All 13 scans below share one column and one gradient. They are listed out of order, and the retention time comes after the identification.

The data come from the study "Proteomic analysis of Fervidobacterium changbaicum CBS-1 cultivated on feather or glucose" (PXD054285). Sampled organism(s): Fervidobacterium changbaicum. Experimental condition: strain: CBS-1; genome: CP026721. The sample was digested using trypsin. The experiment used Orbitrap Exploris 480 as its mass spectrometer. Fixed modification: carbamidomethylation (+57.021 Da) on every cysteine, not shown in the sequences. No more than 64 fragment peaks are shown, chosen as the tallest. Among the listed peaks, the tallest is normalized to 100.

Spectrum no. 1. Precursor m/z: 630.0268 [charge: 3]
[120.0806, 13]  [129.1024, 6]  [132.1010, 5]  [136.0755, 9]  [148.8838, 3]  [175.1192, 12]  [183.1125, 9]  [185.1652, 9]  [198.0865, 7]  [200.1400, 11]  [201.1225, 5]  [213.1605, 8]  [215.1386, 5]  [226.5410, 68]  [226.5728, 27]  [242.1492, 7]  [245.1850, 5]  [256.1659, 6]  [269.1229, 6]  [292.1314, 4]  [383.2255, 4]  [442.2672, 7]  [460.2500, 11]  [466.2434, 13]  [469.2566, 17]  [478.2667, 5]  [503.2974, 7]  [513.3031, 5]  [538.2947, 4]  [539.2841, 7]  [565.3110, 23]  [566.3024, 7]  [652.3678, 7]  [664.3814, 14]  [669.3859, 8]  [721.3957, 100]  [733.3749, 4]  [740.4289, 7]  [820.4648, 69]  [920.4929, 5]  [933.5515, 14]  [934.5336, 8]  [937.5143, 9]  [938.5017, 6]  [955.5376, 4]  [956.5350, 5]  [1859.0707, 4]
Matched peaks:
ion	m/z
y6+	721.3957
y7+	820.4648
y4+	565.3110
y8+	933.5515
y5+	664.3814
y3+	466.2434
y1+	175.1192
a2+	200.1400
Y immonium	136.0755
b9-H2O+	937.5143
int LV-CO	185.1652
int SL-H2O	183.1125
b6+	669.3859
int LV	213.1605
y10-NH3++	566.3024
b7+	740.4289
int SLQL	442.2672
b6-NH3+	652.3678
int LQ	242.1492
b5-NH3+	539.2841
b9-NH3+	938.5017
int VGV	256.1659
int TL	215.1386
b9+ isotope	956.5350
int SL	201.1225
b9+	955.5376
b5-H2O+	538.2947
int YQ	292.1314
ID: QVSLQLANTLVGVVYQR, 0.99
tR = 96.7 min

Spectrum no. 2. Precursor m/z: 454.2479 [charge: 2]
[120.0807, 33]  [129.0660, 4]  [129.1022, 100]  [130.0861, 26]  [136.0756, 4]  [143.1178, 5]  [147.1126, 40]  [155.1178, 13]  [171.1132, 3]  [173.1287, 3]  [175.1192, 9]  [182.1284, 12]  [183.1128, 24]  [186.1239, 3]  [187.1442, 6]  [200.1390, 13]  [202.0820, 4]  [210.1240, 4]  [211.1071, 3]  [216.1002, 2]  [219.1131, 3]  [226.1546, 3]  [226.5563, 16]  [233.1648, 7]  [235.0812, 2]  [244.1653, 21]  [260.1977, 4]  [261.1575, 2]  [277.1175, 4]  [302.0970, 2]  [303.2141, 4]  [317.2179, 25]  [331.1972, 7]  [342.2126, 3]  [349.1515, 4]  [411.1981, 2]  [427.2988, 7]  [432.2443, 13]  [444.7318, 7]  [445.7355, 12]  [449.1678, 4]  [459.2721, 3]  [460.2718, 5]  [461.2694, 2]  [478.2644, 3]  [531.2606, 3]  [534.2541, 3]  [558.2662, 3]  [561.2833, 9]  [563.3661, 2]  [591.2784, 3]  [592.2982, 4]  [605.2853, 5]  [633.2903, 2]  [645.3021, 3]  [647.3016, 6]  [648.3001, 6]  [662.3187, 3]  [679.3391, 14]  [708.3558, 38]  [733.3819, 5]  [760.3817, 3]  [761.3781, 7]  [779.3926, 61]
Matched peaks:
ion	m/z
y1-H2O+	129.1022
y7+	779.3926
y1+	147.1126
y6+	708.3558
F immonium	120.0807
y1-NH3+	130.0861
y3+	317.2179
b2-NH3+	183.1128
b2+	200.1390
y4+	432.2443
precursor-NH3++	445.7355
b2-H2O+	182.1284
y5+	561.2833
b7+	761.3781
b6+	648.3001
int GL-CO	143.1178
a7+	733.3819
y2+	260.1977
int FE	277.1175
int FEDG	449.1678
int AF	219.1131
b5+	591.2784
int GL	171.1132
int EDG	302.0970
ID: KAFEDGLK, 0.99
tR = 21.0 min

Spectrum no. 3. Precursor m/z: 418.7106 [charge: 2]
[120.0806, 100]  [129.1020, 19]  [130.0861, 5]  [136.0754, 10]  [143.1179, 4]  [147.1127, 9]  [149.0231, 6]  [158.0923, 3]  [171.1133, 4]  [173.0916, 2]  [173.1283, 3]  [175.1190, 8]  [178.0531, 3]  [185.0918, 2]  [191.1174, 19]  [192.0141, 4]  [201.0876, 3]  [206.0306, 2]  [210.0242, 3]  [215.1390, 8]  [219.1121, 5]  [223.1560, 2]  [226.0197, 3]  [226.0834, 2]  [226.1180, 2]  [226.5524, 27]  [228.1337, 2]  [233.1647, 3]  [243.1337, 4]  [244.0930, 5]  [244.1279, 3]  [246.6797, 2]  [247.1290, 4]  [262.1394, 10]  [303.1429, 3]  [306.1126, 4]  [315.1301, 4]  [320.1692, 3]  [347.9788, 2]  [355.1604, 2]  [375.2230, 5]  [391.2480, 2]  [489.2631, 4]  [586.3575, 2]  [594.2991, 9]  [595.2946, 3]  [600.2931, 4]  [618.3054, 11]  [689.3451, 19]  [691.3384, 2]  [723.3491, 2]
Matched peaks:
ion	m/z
F immonium	120.0806
a2+	191.1174
y6+	689.3451
y1-H2O+	129.1020
y5+	618.3054
y2+	262.1394
y1+	147.1127
b2+	219.1121
y1-NH3+	130.0861
y3+	375.2230
int EN	244.0930
int AEN	315.1301
y5-H2O+	600.2931
y4+	489.2631
int AE	201.0876
y2-H2O+	244.1279
int AE-CO	173.0916
int EN-H2O	226.0834
int NL	228.1337
ID: FAENLDK, 0.99
tR = 25.1 min

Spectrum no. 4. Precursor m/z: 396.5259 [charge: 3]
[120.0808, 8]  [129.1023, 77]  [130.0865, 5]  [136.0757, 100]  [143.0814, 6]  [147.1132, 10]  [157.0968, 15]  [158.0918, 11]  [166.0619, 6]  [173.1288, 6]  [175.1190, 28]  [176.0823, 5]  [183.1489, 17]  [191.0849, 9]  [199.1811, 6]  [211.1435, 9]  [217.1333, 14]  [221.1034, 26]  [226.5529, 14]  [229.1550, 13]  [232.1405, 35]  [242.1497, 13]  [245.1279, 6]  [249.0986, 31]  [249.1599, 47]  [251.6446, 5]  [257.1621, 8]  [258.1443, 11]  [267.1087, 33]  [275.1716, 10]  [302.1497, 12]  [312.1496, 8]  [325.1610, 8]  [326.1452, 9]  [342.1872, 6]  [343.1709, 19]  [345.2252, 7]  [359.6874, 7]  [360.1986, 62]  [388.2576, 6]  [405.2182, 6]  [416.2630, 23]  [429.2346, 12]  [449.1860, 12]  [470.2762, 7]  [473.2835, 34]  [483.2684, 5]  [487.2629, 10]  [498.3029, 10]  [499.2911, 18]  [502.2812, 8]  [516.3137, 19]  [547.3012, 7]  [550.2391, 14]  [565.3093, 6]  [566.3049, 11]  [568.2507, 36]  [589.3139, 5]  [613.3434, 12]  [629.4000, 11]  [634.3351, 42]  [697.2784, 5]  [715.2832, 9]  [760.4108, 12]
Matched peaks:
ion	m/z
y3+	360.1986
b5+	568.2507
y2+	232.1405
y4+	473.2835
b2+	267.1087
b2-H2O+	249.0986
y1+	175.1190
y3-NH3+	343.1709
b5-H2O+	550.2391
y6-CH4SO+	613.3434
int PFGM[Oxidation]	449.1860
y7-CH4SO+	760.4108
y5-NH3++	302.1497
y1-NH3+	158.0918
b6+	715.2832
F immonium	120.0808
y3-H2O+	342.1872
b6-H2O+	697.2784
ID: EHPFGM[Oxidation]IQGR, 0.99
tR = 24.9 min

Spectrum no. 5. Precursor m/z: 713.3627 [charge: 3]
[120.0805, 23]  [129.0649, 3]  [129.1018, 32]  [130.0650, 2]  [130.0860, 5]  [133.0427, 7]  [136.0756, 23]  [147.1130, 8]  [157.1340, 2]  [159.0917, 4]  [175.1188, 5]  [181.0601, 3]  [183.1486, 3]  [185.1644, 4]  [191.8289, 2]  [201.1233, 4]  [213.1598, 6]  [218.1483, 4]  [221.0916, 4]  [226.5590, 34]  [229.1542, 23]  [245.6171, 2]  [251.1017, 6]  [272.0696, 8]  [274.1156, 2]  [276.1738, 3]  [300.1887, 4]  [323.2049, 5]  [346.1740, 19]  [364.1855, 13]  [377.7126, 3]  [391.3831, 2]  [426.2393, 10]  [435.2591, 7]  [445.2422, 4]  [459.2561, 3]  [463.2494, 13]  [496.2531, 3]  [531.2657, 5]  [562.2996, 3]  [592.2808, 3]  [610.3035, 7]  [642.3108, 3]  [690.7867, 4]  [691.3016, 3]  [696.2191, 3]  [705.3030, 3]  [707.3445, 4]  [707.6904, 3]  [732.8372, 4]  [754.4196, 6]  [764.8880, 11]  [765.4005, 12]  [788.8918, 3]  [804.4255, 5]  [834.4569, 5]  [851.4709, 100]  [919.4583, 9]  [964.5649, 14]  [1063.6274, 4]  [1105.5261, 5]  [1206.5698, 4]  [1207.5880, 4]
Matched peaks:
ion	m/z
y1-H2O+	129.1018
Y immonium	136.0756
F immonium	120.0805
y13++	764.8880
y8+	919.4583
y1+	147.1130
b5+	610.3035
y1-NH3+	130.0860
int PPK	323.2049
y9+	1105.5261
y7+	804.4255
b2+	221.0916
y2-NH3+	201.1233
y10+	1206.5698
W immonium	159.0917
y2+	218.1483
b6+	707.3445
b13++	788.8918
y5+	562.2996
b5-H2O+	592.2808
b4+	496.2531
precursor-NH3+++	707.6904
ID: YGFKNPPKTWDELVNMAK, 0.99
Probably mixed in: YSIVIPPPNITGR, charge 2, m/z 713.91; its peaks: y1+ 175.1188, b2+ 251.1017, b3+ 364.1855, y7+ 754.4196, y8+ 851.4709, y10+ 1063.6274
tR = 74.3 min

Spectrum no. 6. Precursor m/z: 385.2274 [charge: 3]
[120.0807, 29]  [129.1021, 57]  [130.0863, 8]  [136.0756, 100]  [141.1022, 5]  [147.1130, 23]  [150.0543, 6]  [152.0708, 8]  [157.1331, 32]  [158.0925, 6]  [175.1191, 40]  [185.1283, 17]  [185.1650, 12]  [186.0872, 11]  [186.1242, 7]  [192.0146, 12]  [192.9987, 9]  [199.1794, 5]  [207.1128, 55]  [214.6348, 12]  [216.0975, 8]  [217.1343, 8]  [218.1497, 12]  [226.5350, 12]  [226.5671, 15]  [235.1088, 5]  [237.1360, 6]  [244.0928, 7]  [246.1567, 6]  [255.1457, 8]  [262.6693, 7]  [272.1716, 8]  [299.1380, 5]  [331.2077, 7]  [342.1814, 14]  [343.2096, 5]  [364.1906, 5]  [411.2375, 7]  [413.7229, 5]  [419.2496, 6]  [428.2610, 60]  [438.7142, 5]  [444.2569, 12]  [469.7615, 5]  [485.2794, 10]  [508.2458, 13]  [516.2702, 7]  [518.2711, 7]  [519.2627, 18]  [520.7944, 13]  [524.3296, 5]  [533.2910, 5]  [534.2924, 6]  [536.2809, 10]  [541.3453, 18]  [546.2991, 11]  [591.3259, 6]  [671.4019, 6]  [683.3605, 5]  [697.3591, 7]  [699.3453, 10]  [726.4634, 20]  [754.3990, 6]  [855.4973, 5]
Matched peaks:
ion	m/z
y4+	428.2610
y1+	175.1191
a2+	157.1331
y7+	726.4634
y5+	541.3453
b2+	185.1283
y10++	520.7944
y4++	214.6348
y9++	485.2794
y3+	331.2077
y4-NH3+	411.2375
y8-H2O++	419.2496
y1-NH3+	158.0925
y8+	855.4973
ID: LANEGKLPGVR, 0.99
tR = 27.2 min

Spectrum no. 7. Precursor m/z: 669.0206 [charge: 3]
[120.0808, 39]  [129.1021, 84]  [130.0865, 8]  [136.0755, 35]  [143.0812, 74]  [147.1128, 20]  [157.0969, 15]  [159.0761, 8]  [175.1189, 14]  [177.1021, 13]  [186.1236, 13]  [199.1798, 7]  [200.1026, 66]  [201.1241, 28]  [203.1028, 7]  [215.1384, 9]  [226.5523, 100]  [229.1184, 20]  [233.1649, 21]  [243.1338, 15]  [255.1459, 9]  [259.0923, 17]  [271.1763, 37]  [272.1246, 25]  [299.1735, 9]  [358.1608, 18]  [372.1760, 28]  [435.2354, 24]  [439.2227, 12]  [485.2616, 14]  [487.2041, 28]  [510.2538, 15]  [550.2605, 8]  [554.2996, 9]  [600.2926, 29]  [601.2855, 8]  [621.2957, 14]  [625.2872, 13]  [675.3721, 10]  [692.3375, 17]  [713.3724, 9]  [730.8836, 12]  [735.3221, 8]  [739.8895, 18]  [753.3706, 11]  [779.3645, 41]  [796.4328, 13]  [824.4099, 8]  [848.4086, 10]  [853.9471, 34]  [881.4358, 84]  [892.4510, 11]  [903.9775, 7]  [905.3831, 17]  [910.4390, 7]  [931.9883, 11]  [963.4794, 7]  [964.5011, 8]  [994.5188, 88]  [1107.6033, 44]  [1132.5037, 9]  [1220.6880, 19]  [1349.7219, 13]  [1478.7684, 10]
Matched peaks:
ion	m/z
y9+	994.5188
y8+	881.4358
y1-H2O+	129.1021
b2+	143.0812
b3+	200.1026
y10+	1107.6033
a4+	271.1763
Y immonium	136.0755
y15++	853.9471
int DIEE	487.2041
int IEE	372.1760
int DI-CO	201.1241
int GVD	272.1246
int DI	229.1184
y1+	147.1128
y11+	1220.6880
y13++	739.8895
int DIE	358.1608
int EE	259.0923
int IE	243.1338
int GV	157.0969
y4+	510.2538
int IEEL	485.2616
y12+	1349.7219
y14++	796.4328
y5+	625.2872
y3+	439.2227
y13-H2O++	730.8836
y6+	753.3706
y17++	931.9883
y13+	1478.7684
y12++	675.3721
y10++	554.2996
int IE-CO	215.1384
b4+	299.1735
y7+	824.4099
y1-NH3+	130.0865
ID: AAGVDIEELIIGAKDAYEK, 0.99
Probably mixed in: FIAGEIDYMAISAADYPR, charge 3, m/z 668.32; its peaks: y1+ 175.1189, y3+ 435.2354, y4+ 550.2605, y5+ 621.2957, y6+ 692.3375, y7+ 779.3645, y8+ 892.4510
tR = 93.2 min

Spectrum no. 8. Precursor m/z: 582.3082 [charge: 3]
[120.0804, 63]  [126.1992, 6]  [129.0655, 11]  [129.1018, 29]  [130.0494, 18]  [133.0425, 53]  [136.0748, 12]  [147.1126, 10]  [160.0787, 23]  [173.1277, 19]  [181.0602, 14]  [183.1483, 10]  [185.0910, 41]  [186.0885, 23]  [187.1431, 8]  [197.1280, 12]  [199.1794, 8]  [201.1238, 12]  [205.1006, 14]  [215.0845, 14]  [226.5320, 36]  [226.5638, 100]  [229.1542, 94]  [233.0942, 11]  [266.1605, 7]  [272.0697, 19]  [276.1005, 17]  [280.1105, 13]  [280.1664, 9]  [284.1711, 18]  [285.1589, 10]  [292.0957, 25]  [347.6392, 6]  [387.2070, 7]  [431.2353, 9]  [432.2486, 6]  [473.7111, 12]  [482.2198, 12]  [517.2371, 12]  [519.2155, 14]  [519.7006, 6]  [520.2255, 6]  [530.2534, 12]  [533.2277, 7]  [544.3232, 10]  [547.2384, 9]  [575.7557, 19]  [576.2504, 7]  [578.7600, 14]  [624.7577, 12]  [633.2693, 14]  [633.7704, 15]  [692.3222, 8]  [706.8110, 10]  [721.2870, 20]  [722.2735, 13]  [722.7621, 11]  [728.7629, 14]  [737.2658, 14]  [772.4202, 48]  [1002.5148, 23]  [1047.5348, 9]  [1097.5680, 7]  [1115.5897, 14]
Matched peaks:
ion	m/z
F immonium	120.0804
y6+	772.4202
y1-H2O+	129.1018
y8+	1002.5148
y2+	284.1711
b2-H2O+	215.0845
a2+	205.1006
y9+	1115.5897
b5+	517.2371
b2+	233.0942
y4+	544.3232
y1+	147.1126
y3+	431.2353
y9-H2O+	1097.5680
y2-H2O+	266.1605
ID: MTVGQILTEPMLFHK, 0.99
tR = 88.3 min

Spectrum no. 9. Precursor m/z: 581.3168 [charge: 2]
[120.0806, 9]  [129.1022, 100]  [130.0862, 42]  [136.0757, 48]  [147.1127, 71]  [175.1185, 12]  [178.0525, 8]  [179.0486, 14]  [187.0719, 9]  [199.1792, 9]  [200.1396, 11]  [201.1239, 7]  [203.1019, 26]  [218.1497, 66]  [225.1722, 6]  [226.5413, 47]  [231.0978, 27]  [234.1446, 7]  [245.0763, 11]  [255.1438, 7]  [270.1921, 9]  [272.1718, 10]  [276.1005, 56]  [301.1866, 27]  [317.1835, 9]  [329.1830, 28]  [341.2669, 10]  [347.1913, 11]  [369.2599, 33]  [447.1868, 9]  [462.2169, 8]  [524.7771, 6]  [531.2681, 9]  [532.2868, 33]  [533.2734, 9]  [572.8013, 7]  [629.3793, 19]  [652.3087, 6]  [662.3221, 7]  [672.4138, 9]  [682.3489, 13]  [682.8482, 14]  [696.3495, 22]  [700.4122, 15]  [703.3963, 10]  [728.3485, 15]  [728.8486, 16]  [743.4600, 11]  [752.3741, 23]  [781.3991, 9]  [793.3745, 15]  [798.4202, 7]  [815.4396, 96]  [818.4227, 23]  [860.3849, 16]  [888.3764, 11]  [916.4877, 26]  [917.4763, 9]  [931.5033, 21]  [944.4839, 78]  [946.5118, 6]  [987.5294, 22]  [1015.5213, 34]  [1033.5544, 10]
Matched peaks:
ion	m/z
y1-H2O+	129.1022
b7+	815.4396
b8+	944.4839
y1+	147.1127
y2+	218.1497
Y immonium	136.0757
y1-NH3+	130.0862
b9+	1015.5213
b3+	369.2599
y3-H2O+	329.1830
a8+	916.4877
a9+	987.5294
b5+	629.3793
b6+	700.4122
y7+	793.3745
y2-H2O+	200.1396
int DE	245.0763
y3+	347.1913
a3+	341.2669
a6+	672.4138
int PYAD	447.1868
int AD	187.0719
b2+	270.1921
y4+	462.2169
precursor-NH3++	572.8013
y2-NH3+	201.1239
b7-NH3+	798.4202
ID: RLVPYADEAK, 0.99
tR = 27.4 min

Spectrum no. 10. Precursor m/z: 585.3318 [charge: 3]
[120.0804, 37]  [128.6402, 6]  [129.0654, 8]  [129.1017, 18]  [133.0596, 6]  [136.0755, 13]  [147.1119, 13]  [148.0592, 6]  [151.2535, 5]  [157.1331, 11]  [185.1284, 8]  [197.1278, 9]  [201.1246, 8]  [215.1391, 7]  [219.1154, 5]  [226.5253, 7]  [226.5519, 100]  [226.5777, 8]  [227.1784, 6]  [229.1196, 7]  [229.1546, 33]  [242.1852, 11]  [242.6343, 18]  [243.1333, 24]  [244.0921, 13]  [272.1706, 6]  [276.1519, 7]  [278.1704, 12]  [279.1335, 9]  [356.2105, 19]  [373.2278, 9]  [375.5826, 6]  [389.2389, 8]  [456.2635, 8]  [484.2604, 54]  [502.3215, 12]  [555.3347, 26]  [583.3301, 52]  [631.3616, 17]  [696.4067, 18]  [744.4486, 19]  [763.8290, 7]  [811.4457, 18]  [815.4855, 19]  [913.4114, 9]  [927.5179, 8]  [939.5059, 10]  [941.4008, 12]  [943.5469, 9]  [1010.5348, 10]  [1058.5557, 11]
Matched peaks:
ion	m/z
b4+	484.2604
b5+	583.3301
a5+	555.3347
int IE	243.1333
y7+	815.4855
y6+	744.4486
b3+	356.2105
b7+	811.4457
y1-H2O+	129.1017
b4++	242.6343
b6+	696.4067
y5+	631.3616
y1+	147.1119
int DQ	244.0921
y4+	502.3215
y9+	1058.5557
int AI-CO	157.1331
b9+	1010.5348
b8+	939.5059
y8+	943.5469
int AI	185.1284
a4+	456.2635
int LD-CO	201.1246
y3+	389.2389
int IE-CO	215.1391
int LD	229.1196
y2+	276.1519
ID: RAQQVLDQAIELLEK, 0.99
tR = 85.3 min

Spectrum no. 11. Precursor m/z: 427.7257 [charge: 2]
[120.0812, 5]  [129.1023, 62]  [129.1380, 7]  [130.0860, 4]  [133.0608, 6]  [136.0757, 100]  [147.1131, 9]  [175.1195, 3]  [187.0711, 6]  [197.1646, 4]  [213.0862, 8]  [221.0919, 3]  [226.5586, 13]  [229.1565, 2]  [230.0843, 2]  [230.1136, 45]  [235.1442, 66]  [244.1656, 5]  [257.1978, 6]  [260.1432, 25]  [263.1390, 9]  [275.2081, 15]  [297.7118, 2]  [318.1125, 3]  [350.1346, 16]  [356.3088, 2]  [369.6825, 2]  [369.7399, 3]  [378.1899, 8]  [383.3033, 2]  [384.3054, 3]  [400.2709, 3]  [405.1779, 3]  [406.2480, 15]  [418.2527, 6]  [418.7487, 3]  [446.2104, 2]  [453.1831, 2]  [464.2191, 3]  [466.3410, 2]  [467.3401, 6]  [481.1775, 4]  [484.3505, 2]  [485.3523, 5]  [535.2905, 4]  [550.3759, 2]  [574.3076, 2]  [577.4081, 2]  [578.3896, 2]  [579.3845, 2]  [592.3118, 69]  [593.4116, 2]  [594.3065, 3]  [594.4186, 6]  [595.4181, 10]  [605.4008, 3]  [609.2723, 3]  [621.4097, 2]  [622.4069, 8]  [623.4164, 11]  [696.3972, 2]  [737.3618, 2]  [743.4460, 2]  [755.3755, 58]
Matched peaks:
ion	m/z
Y immonium	136.0757
y5+	592.3118
a2+	235.1442
y1-H2O+	129.1023
y6+	755.3755
int MK	260.1432
int YGE	350.1346
y2+	275.2081
y3+	406.2480
b2+	263.1390
y1+	147.1131
y6++	378.1899
int GE	187.0711
y2-H2O+	257.1978
y4+	535.2905
int YGEM	481.1775
y1-NH3+	130.0860
int GEM	318.1125
int YG	221.0919
y6-H2O+	737.3618
y6-NH3++	369.6825
ID: VYGEMKK, 0.99
tR = 13.6 min

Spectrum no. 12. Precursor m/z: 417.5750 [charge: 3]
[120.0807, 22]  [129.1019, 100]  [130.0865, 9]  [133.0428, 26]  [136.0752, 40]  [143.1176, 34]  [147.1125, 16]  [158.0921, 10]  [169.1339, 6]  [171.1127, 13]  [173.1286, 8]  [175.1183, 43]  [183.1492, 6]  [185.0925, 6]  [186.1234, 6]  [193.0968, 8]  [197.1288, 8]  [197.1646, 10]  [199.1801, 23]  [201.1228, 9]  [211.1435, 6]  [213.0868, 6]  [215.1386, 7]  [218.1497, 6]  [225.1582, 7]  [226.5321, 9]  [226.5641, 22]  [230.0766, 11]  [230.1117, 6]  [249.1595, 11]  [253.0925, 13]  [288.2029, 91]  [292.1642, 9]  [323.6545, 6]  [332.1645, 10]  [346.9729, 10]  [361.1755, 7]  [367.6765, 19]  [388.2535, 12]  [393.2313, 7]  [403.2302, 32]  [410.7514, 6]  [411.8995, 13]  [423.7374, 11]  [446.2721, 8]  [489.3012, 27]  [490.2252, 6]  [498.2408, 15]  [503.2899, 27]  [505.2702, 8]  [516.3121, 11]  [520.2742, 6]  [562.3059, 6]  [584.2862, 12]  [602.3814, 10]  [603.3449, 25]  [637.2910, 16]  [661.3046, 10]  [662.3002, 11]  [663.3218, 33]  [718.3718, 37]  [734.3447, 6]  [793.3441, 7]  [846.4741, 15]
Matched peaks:
ion	m/z
y2+	288.2029
y1+	175.1183
Y immonium	136.0752
y6+	718.3718
y3+	403.2302
y5+	603.3449
y7+	846.4741
precursor-NH3+++	411.8995
y4+	516.3121
y7++	423.7374
y1-NH3+	158.0921
y8++	505.2702
b2-NH3+	225.1582
int LYKD	520.2742
ID: KLYKDSIDLR, 0.99
tR = 28.9 min

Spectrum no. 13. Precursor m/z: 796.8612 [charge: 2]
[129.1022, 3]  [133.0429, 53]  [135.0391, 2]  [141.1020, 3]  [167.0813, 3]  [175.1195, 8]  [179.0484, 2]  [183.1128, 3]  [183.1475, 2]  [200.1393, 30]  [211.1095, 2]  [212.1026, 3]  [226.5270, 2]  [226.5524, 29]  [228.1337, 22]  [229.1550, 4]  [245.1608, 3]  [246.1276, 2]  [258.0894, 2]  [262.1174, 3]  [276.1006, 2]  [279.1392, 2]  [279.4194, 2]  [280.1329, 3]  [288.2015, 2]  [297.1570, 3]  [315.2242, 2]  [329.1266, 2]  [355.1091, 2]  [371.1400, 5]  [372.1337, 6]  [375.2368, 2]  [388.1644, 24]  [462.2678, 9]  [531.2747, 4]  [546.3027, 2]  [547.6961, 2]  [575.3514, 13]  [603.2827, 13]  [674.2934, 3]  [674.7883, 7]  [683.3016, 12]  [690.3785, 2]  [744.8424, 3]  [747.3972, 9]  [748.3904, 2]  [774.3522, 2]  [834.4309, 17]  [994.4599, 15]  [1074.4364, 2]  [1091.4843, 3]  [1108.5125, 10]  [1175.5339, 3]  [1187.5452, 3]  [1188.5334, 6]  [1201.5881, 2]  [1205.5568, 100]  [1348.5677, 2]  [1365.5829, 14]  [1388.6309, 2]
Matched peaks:
ion	m/z
y11+	1205.5568
C(cam) immonium	133.0429
a2+	200.1393
b3+	388.1644
b2+	228.1337
y8+	834.4309
y9+	994.4599
y12+	1365.5829
y5+	575.3514
y11++	603.2827
y12++	683.3016
y10+	1108.5125
y7+	747.3972
y4+	462.2678
y1+	175.1195
y12-NH3++	674.7883
y11-NH3+	1188.5334
int CPN	372.1337
b3-NH3+	371.1400
y12-H2O++	674.2934
y11-H2O+	1187.5452
y10-NH3+	1091.4843
int PN	212.1026
y3+	375.2368
y12-NH3+	1348.5677
y6+	690.3785
int CP	258.0894
b2-NH3+	211.1095
y2+	288.2015
ID: NLCPNCSGDISSIR, 0.99
tR = 46.2 min